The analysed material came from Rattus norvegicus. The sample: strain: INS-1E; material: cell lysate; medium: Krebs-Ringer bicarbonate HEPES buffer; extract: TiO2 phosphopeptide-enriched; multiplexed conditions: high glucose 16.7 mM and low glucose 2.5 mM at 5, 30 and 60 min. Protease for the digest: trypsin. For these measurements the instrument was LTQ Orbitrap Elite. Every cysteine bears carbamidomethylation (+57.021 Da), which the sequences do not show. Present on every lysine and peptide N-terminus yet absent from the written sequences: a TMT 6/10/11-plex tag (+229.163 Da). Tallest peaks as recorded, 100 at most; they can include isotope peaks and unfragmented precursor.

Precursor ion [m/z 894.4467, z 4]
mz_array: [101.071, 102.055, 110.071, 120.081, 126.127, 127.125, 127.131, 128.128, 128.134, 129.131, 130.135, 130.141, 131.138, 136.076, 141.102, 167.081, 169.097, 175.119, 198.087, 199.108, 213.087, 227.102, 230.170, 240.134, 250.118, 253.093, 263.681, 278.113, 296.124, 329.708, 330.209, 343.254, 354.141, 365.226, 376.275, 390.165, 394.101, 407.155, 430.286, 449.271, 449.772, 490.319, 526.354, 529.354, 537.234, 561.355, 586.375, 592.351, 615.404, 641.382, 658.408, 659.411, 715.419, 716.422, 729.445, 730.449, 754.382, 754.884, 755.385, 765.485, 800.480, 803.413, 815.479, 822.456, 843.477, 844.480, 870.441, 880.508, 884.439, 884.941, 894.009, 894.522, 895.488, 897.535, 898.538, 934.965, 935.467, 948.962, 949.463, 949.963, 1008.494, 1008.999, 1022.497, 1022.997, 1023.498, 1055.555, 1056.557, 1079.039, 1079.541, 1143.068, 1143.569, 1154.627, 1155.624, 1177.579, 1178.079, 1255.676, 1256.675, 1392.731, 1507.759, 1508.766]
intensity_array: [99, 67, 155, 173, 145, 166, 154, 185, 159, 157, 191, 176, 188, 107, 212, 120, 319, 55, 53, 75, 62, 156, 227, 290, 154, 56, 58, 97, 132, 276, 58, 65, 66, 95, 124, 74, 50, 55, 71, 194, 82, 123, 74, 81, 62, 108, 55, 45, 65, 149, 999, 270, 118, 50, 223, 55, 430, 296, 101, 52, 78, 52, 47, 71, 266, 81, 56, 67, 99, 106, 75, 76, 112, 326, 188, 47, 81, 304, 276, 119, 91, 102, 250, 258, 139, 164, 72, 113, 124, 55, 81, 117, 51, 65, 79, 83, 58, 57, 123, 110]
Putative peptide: LSVGEQPDVTHDPYEFLQS[+79.9663]PEPAAPAKN (near certain, 99%)
Modifications: phosphorylation on S19 | Elemental formula: C151[13C]8H243N36[15N]2O53P | Calculated mass: 3573.7434 Da | Precursor error: +4.0 ppm | Matched intensity: 87% | Species: Rattus norvegicus | Order not shown by the fragments: P7-D8, P13-Y14, S19-E21, K27-N28
Marked peaks: 101.071 imm. Q, 102.055 imm. E, 110.071 imm. H, 120.081 imm. F, 126.127 tag reporter, 127.125 tag reporter, 127.131 tag reporter, 128.128 tag reporter, 128.134 tag reporter, 129.131 tag reporter, 130.135 tag reporter, 130.141 tag reporter, 131.138 tag reporter, 136.076 imm. Y, 141.102 internal PA-CO, 169.097 internal PA, 199.108 internal PE-CO, 213.087 internal PD, 227.102 internal PE, 230.170 tag ion, 240.134 internal PAA, 253.093 internal HD, 329.708 y4 2+, 330.209 y4 2+ isotope, 343.254 b1, 354.141 internal THD, 365.226 y5 2+, 390.165 internal PYE, 394.101 internal S[+79.9663]PE, 430.286 b2, 449.271 y7 2+, 449.772 y7 2+ isotope, 490.319 y2, 526.354 internal PAK, 529.354 b3, 537.234 internal PYEF, 561.355 y3, 586.375 b4, 641.382 y4-NH3, 658.408 y4, 659.411 y4 isotope, 715.419 b5, 716.422 b5 isotope, 729.445 y5, 730.449 y5 isotope, 754.382 b12 2+, 754.884 b12 2+ isotope, 755.385 b12 2+ 2nd isotope, 765.485 internal PAAPAK, 800.480 y6, 815.479 a6, 843.477 b6, 844.480 b6 isotope, 880.508 y7-NH3, 884.439 b14 2+, 884.941 b14 2+ isotope, 897.535 y7, 898.538 y7 isotope, 948.962 b15 2+, 949.463 b15 2+ isotope, 949.963 b15 2+ 2nd isotope, 1022.497 b16 2+, 1022.997 b16 2+ isotope, 1023.498 b16 2+ 2nd isotope, 1055.555 b8, 1056.557 b8 isotope, 1079.039 b17 2+, 1079.541 b17 2+ isotope, 1143.068 b18 2+, 1143.569 b18 2+ isotope, 1154.627 b9, 1155.624 b9 isotope, 1177.579 b19-H3PO4 2+, 1178.079 b19-H3PO4 2+ isotope, 1255.676 b10, 1256.675 b10 isotope, 1392.731 b11, 1507.759 b12, 1508.766 b12 isotope